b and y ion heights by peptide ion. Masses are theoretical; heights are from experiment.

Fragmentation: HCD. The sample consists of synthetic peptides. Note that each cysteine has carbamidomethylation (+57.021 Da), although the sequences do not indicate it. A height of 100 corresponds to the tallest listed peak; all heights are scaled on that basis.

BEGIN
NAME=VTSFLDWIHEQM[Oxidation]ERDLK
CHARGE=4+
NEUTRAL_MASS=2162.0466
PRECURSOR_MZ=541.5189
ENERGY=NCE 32
     Ion m/z           RA   Annotation
======================================
     147.113           21           y1
     201.123           55           b2
     260.197           63           y2
     266.166            1         y4++
     375.224            3           y3
     401.193            3        y9+++
     438.887            1       y10+++
     468.234            2         y7++
     500.914            5       y11+++
     531.325            5           y4
     532.756            8         y8++
     539.256            6       y12+++
     576.951           15       y13+++
     601.285           53         y9++
     625.973           12       y14+++
     654.984           11       y15+++
     657.827           27        y10++
     660.367           53           y5
     688.667            3       y16+++
     750.867           46        y11++
     807.403            4           y6
     808.380          100        y12++
     864.922           98        y13++
     935.461            5           y7
     938.457           32        y14++
     981.973            7        y15++
    1064.504            8           y8
    1201.563           10           y9
END

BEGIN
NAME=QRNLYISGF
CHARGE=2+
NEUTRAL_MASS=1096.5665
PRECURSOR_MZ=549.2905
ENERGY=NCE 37
     Ion m/z           RA   Annotation
======================================
     166.086          100           y1
     223.108           43           y2
     256.651            3         b4++
     285.167            5           b2
     310.140           12           y3
     338.182            1         b5++
     399.210           10           b3
     423.224            1           y4
     512.294           37           b4
     675.357           78           b5
     788.441           23           b6
     875.473            8           b7
     932.495           10           b8
END

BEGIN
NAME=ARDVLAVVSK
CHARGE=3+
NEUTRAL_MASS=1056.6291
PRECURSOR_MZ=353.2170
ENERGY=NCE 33
     Ion m/z           RA   Annotation
======================================
     147.113           33           y1
     172.090            2         b3++
     216.644            2         y4++
     228.146            6           b2
     234.145           89           y2
     333.213           49           y3
     343.172          100           b3
     432.282           18           y4
     442.241           87           b4
     503.319           23           y5
     555.325           41           b5
     616.403            1           y6
     626.362           28           b6
     725.430            2           b7
END

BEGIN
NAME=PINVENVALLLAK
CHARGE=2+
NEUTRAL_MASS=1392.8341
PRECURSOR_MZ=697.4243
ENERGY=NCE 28
     Ion m/z           RA   Annotation
======================================
     147.113           38           y1
     211.144           93           b2
     218.150           18           y2
     325.187           68           b3
     331.234           16           y3
     424.255           49           b4
     553.298           17           b5
     557.402           15           y5
     628.439           17           y6
     841.551           27           y8
     970.593           51           y9
    1069.662           36          y10
    1183.704          100          y11
END

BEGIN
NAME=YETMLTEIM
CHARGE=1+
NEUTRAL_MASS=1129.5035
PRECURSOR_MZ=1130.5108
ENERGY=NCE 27
     Ion m/z           RA   Annotation
======================================
     263.142           23           y2
     293.113           47           b2
     394.161          100           b3
     525.201           44           b4
     638.285           64           b5
     739.333           44           b6
     868.376           73           b7
     981.460           42           b8
END

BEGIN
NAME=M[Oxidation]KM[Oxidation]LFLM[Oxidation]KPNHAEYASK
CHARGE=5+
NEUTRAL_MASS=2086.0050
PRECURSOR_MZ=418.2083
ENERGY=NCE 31
     Ion m/z           RA   Annotation
======================================
     147.113          100           y1
     234.145           65           y2
     276.138           43           b2
     305.182           40           y3
     382.196            8       y10+++
     403.196            7         y7++
     423.173           29           b3
     428.217            8       b10+++
     431.208           23       y11+++
     460.217            7         y8++
     468.245           37           y4
     468.903           40       y12+++
     473.903            5       b11+++
     508.743           59         y9++
     517.926           13       y13+++
     536.257           21           b4
     572.791           46        y10++
     597.288           22           y5
     646.309           22        y11++
     668.325           36           y6
     702.851            6        y12++
     776.385            7        y13++
     805.384            9           y7
END